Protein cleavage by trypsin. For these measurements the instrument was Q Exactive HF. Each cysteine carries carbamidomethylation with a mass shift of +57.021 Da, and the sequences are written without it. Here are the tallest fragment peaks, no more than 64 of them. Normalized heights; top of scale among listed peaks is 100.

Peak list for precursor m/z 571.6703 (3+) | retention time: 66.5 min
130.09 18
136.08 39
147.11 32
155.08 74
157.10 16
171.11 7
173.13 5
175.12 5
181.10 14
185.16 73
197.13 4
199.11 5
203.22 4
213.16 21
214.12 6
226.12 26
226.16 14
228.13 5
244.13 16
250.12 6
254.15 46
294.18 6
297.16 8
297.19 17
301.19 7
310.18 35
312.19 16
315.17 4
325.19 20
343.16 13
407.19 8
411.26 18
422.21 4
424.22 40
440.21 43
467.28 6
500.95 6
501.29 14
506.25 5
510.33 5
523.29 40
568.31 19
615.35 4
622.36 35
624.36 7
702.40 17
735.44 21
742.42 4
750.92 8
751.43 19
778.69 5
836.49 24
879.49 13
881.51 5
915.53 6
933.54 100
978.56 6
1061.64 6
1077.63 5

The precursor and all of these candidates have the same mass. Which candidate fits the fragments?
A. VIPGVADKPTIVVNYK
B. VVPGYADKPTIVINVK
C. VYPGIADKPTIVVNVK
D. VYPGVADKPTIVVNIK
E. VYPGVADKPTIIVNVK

VIPGVADKPTIVVNYK, labeled A. Matched b and y fragment ions: 14 for A, 1 for B, 1 for C, 1 for D and 1 for E.

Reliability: 99%
Labelled peaks:
mz,ion
147.11,y1
310.18,y2
424.22,y3
523.29,y4
622.36,y5
735.44,y6
836.49,y7
933.54,y8
467.28,y8^2
1061.64,y9
702.40,y13^2
750.92,y14^2
500.95,y14^3
213.16,b2
978.56,b10
130.09,y1-NH3
407.19,y3-NH3
915.53,y8-H2O
615.35,y11-H2O^2
185.16,a2
155.08,internal PG
157.10,internal GV
171.11,internal VA
181.10,internal PT-H2O
199.11,internal PT
214.12,internal VN
226.16,internal KP
228.13,internal GVA
244.13,internal DK
254.15,internal PGV
294.18,internal PTI-H2O
312.19,internal PTI
315.17,internal ADK
325.19,internal PGVA
343.16,internal GVAD
411.26,internal PTIV
440.21,internal PGVAD
510.33,internal PTIVV
568.31,internal PGVADK
136.08,immonium Y